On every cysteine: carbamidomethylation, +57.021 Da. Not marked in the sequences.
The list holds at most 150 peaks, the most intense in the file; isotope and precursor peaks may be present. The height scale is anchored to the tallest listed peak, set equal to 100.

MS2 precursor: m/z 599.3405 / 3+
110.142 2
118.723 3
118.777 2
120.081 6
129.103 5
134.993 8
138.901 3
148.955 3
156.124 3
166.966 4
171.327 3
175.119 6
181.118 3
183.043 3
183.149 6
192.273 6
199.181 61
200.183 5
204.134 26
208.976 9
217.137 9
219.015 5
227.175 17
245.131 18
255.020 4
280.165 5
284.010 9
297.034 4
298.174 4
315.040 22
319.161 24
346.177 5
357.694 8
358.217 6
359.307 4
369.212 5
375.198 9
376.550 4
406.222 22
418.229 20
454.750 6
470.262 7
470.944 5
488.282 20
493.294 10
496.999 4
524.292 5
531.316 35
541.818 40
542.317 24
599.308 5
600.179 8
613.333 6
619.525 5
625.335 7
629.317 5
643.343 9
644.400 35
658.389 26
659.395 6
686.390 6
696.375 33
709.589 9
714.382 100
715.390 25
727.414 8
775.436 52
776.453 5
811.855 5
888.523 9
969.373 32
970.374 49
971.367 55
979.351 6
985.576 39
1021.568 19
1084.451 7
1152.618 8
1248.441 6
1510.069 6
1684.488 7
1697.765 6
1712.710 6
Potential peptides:
  TPFPSLAPPIMLLVDGK - 0.99
Elemental formula: C85H138N18O22S
Bonds covered: 11 of 16
Protein: Pre T-cell antigen receptor alpha (PTCRA, Q6ISU1)
Protein positions: 24-40
Identified fragments: immonium F (120.081), y1-H2O+ (129.103), internal-LL-CO (199.181), internal-LL-CO isotope (200.183), y2+ (204.134), internal-IM-CO (217.137), internal-LL (227.175), internal-IM (245.131), internal-PSL-H2O (280.165), internal-PSL (298.174), y3+ (319.161), b3+ (346.177), internal-IML (358.217), internal-PSLA (369.212), y4+ (418.229), y9++ (493.294), y5+ (531.316), y10++ (541.818), y10++ isotope (542.317), internal-PFPSLA (613.333), b6-H2O+ (625.335), b6+ (643.343), y6+ (644.400), a7+ (686.390), b7-H2O+ (696.375), b7+ (714.382), b7+ isotope (715.390), y7+ (775.436), y8+ (888.523), y9+ (985.576), b10+ (1021.568), b11+ (1152.618)

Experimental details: Origin (species): Homo sapiens. Ion dissociation was performed by HCD.